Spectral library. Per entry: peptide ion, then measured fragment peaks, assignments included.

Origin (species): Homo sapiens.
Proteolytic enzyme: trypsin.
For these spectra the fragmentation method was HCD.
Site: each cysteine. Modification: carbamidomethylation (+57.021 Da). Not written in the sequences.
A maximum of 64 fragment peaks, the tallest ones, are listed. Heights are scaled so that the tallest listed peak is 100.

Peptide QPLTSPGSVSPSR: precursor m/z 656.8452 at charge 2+
129.102	36	?
130.086	13	?
136.076	100	?
147.113	40	?
171.076	8	?
175.118	6	y1
179.972	4	?
208.108	15	b2-H2O
209.092	8	b2-NH3
233.091	7	?
261.087	14	?
281.577	5	?
294.182	11	?
310.177	49	?
320.121	8	?
330.108	16	?
348.119	25	?
359.204	7	y3
379.194	5	?
393.709	11	y8(2+)
407.193	6	?
446.232	8	y4
465.173	7	?
492.247	7	?
493.164	7	?
545.308	6	y5
570.255	9	?
603.448	6	?
639.276	17	?
647.838	52	p-H2O(2+)
786.411	79	y8
873.444	19	y9
974.478	16	y10
1035.518	5	?
1087.567	17	y11
Estimated probability: 0.99